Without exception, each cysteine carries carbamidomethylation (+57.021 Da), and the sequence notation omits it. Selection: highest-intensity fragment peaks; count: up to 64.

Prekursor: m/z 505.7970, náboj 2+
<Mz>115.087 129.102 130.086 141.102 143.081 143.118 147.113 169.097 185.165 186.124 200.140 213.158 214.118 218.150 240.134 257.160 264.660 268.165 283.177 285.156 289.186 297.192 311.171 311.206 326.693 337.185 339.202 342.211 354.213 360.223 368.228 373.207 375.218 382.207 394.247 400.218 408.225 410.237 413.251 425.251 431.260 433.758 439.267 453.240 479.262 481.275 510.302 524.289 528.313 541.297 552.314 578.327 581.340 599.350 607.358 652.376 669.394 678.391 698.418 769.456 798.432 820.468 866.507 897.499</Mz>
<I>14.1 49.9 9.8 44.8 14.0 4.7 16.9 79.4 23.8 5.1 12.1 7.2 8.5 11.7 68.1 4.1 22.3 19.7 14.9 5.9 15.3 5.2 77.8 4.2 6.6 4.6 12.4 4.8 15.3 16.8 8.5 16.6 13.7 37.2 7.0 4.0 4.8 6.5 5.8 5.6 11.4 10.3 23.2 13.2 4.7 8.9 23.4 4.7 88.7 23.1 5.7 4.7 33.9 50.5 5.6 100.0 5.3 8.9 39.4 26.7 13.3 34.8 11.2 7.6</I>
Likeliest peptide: IVEKPAPEK
Reliability: 99%
Modified residues: none; Theoretical neutral mass: 1009.5808 Da; Precursor error: -1.3 ppm; Backbone bonds with an ion: 7 of 8; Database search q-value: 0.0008; Protein match: UTP--glucose-1-phosphate uridylyltransferase (galU, Q1LK18); Protein's organism: Cupriavidus metallidurans; Specificity: one end was not made by the enzyme
Identified fragments: [(129.102, "y1-H2O"), (130.086, "y1-NH3"), (147.113, "y1"), (185.165, "a2"), (213.158, "b2"), (326.693, "y6-NH3++"), (368.228, "b7++"), (373.207, "y3"), (541.297, "y5"), (652.376, "y6-NH3"), (669.394, "y6"), (798.432, "y7"), (897.499, "y8")]

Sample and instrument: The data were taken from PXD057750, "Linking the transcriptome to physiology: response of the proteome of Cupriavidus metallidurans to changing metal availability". The material is from Cupriavidus metallidurans CH34. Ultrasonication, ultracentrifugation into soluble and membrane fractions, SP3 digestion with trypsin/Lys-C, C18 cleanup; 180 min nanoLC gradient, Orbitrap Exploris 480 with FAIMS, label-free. Sample conditions: medium: Tris-buffered mineral salt medium with sodium gluconate. Proteolysis: trypsin. Acquisition: HCD on Orbitrap Exploris 480.